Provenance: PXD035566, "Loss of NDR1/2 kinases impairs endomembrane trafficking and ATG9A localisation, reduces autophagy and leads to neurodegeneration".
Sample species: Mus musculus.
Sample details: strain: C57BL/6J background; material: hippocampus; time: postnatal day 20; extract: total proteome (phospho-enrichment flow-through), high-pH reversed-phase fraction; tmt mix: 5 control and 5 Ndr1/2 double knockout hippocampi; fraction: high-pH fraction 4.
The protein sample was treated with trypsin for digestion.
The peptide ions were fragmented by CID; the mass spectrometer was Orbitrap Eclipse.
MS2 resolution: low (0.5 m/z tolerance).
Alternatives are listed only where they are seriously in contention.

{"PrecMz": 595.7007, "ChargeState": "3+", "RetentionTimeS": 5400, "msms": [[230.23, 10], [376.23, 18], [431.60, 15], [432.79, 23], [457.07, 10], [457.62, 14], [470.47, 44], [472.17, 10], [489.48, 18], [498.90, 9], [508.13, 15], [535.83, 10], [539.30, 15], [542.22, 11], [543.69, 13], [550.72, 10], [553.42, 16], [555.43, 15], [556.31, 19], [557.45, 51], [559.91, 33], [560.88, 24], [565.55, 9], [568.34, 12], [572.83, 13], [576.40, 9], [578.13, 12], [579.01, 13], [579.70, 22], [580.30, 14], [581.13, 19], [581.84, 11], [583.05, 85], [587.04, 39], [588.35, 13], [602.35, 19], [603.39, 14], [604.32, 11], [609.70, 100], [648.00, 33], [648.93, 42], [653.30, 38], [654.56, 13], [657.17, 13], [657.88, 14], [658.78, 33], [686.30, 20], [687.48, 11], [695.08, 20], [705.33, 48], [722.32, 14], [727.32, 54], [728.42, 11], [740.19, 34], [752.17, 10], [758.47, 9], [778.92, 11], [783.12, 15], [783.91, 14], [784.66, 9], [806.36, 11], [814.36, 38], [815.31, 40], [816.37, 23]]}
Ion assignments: 376.23 (y1); 470.47 (b6²⁺); 472.17 (b2); 489.48 (y2); 602.35 (y3); 648.93 (b9²⁺); 686.30 (b4); 687.48 (b4+i); 705.33 (b10²⁺)
Candidate sequences:
#1 (+229.16)-LETLPREDLIK(+229.16), high
Modified residues: a TMT 6/10/11-plex tag on the N-terminus and a TMT 6/10/11-plex tag on K11
Calculated monoisotopic mass: 1784.0813 Da
Explained intensity: 16%
Bond coverage: 6 of 10
Taxon: Mus musculus
Neutral mass: 1784.080 Da